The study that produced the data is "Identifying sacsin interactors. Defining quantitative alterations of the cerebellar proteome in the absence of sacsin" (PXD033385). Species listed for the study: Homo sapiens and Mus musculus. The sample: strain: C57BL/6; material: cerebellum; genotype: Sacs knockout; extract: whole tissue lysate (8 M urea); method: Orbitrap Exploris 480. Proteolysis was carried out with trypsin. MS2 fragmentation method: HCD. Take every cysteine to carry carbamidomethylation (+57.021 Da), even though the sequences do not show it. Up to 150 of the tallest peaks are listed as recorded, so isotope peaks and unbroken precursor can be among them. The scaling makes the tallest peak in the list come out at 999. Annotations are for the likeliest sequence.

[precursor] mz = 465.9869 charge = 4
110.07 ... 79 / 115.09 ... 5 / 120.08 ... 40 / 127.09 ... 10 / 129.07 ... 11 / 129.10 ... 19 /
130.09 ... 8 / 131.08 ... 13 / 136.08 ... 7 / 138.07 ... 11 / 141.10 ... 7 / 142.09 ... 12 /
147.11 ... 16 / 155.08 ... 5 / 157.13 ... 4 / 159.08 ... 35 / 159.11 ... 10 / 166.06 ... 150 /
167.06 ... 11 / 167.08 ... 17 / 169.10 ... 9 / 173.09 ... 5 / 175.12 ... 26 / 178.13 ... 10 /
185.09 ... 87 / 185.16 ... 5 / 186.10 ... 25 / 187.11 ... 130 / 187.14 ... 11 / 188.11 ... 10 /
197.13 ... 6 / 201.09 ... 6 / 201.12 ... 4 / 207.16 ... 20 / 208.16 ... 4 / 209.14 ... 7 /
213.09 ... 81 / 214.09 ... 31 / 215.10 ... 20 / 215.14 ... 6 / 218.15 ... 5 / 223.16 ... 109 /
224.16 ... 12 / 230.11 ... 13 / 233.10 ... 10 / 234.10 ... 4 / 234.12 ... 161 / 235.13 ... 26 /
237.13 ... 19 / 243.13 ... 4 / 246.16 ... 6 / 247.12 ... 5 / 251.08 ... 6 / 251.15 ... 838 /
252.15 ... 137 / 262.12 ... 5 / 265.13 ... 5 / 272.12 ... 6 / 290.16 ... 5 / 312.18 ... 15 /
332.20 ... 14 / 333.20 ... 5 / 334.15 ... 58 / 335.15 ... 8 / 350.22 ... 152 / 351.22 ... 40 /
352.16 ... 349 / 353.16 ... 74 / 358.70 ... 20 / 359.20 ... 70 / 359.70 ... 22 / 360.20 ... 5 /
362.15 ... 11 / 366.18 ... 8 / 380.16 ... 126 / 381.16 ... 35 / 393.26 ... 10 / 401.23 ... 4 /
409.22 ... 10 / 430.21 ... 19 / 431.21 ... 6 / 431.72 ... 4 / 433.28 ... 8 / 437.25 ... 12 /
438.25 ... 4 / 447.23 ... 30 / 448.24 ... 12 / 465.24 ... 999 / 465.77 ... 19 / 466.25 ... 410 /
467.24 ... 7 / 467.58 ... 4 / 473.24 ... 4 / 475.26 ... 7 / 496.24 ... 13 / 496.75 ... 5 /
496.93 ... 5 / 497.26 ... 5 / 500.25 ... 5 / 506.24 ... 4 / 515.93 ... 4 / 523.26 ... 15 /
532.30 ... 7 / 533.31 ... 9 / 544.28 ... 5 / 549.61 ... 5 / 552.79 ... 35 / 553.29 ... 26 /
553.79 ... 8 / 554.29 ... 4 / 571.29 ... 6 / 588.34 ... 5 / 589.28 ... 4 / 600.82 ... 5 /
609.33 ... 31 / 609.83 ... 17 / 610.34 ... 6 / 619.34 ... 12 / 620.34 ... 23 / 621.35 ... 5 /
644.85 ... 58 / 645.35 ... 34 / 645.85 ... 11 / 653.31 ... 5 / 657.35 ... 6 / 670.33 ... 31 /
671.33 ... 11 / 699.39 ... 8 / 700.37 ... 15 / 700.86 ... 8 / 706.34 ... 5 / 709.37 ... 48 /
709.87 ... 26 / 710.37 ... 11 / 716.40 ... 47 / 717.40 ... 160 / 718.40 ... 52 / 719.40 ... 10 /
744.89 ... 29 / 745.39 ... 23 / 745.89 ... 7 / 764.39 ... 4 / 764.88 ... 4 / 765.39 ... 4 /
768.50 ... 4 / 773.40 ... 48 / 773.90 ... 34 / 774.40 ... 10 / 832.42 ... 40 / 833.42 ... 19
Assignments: immonium H = 110.07 | y1 = 175.12 | a2 = 187.11 | a2 M+1 = 188.11 | b2 = 215.10 | y2 = 312.18 | y6²⁺ = 431.72 | y7²⁺ = 496.24 | y7²⁺ M+1 = 496.75 | y12³⁺ = 496.93 | y12³⁺ M+1 = 497.26 | y13³⁺ = 515.93 | y8-NH3²⁺ = 544.28 | y14³⁺ = 549.61 | y8²⁺ = 552.79 | y8²⁺ M+1 = 553.29 | y8²⁺ M+2 = 553.79 | y8²⁺ M+3 = 554.29 | y9-NH3²⁺ = 600.82 | y9²⁺ = 609.33 | y9²⁺ M+1 = 609.83 | y10²⁺ = 644.85 | y10²⁺ M+1 = 645.35 | y10²⁺ M+2 = 645.85 | y11-H2O²⁺ = 700.37 | y11-NH3²⁺ = 700.86 | y5 = 706.34 | y11²⁺ = 709.37 | y11²⁺ M+1 = 709.87 | y11²⁺ M+2 = 710.37 | y12²⁺ = 744.89 | y12²⁺ M+1 = 745.39 | y12²⁺ M+2 = 745.89 | y13-H2O²⁺ = 764.39 | y13²⁺ = 773.40 | y13²⁺ M+1 = 773.90 | y13²⁺ M+2 = 774.40
Peptide matches:
1. DVTGAEALLERHQEHR | 99%
PTMs: none
Molecular formula: C77H125N27O27
Theoretical neutral mass: 1859.9238 Da
Share of listed intensity explained: 14%
Neutral mass: 1859.918 Da
Order taken from the database: D1-V2, H12-E14